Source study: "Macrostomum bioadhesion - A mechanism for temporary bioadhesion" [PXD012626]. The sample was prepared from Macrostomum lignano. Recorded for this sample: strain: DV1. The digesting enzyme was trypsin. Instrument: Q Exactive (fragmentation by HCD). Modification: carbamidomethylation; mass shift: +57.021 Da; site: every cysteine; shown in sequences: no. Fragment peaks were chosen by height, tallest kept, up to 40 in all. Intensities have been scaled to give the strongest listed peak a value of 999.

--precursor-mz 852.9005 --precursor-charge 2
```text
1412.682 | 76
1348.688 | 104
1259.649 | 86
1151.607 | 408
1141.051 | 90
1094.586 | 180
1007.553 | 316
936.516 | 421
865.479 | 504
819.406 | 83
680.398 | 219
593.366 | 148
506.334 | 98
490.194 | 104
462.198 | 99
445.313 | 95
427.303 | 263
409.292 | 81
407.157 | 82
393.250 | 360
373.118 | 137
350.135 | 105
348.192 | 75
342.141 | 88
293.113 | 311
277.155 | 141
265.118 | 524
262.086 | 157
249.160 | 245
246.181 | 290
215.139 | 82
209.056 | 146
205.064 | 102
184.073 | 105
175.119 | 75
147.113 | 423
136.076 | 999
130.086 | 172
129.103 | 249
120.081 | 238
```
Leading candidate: YEGGM(+15.99)GSAAGQSSLFVK (0.99)
Calculated mass: 1703.7825 Da; Precursor error: +2.3 ppm; Matched intensity: 79%; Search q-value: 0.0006; Source protein: Fructose-bisphosphate aldolase (A0A1I8GQU2); Observed mass: 1703.786 Da; Residues the ladder does not order: Y1-E2, G10-Q11
Ions assigned:
```text
1412.682 | 76 "y15"
1348.688 | 104 "y15-CH4SO"
1259.649 | 86 "n/a"
1151.607 | 408 "y12"
1141.051 | 90 "n/a"
1094.586 | 180 "y11"
1007.553 | 316 "y10"
936.516 | 421 "y9"
865.479 | 504 "y8"
819.406 | 83 "n/a"
680.398 | 219 "y6"
593.366 | 148 "y5"
506.334 | 98 "y4"
490.194 | 104 "b5-CH4SO"
462.198 | 99 "n/a"
445.313 | 95 "n/a"
427.303 | 263 "n/a"
409.292 | 81 "n/a"
407.157 | 82 "b4"
393.250 | 360 "y3"
373.118 | 137 "n/a"
350.135 | 105 "b3"
348.192 | 75 "SLF internal"
342.141 | 88 "n/a"
293.113 | 311 "b2"
277.155 | 141 "n/a"
265.118 | 524 "a2"
262.086 | 157 "GGM(+15.99) internal"
249.160 | 245 "n/a"
246.181 | 290 "y2"
215.139 | 82 "n/a"
209.056 | 146 "n/a"
205.064 | 102 "GM(+15.99) internal"
184.073 | 105 "n/a"
175.119 | 75 "n/a"
147.113 | 423 "y1"
136.076 | 999 "imm(Y)"
130.086 | 172 "y1-NH3"
129.103 | 249 "y1-H2O"
120.081 | 238 "imm(F)"
```